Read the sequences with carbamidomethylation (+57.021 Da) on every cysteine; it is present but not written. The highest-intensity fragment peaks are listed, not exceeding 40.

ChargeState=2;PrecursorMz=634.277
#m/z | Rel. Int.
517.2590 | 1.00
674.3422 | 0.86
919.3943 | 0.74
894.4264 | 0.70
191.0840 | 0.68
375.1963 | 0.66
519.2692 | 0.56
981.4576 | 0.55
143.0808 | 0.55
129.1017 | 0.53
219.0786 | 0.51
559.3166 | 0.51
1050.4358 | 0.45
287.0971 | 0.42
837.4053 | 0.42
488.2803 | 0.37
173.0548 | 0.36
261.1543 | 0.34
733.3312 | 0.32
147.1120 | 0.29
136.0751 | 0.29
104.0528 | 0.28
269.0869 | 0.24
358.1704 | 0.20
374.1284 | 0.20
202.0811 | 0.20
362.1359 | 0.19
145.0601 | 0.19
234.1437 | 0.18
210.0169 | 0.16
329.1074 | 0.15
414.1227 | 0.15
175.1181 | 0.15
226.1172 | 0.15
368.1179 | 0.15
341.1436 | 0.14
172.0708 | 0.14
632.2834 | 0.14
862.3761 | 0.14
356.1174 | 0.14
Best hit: DGNSGYDALNNK - 0.99
Formula: C51H78N16O22
Theoretical neutral mass: 1266.5477 Da
Matched intensity: 54%
Bond coverage: 10 of 11
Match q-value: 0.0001
Observed mass: 1266.539 Da
Peptide ends: one end was not made by the enzyme
Stretches of unproven order: D1-G2
Peaks accounted for:
129.1017 y1-H2O
136.0751 Y immonium
145.0601 a2
147.1120 y1
172.0708 int GN
173.0548 b2
202.0811 int NS
261.1543 y2
269.0869 b3-H2O
287.0971 b3
356.1174 b4-H2O
358.1704 y3-NH3
374.1284 b4
375.1963 y3
414.1227 b5-NH3
488.2803 y4
559.3166 y5
674.3422 y6
837.4053 y7
894.4264 y8
981.4576 y9

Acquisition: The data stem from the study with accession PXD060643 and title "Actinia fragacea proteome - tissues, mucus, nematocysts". Sampled organism(s): Actinia fragacea. Experimental condition: extract: SDT buffer protein extract, trypsin digest. Peptides were produced with trypsin as the protease. Spectra were recorded on Q Exactive HF using HCD fragmentation.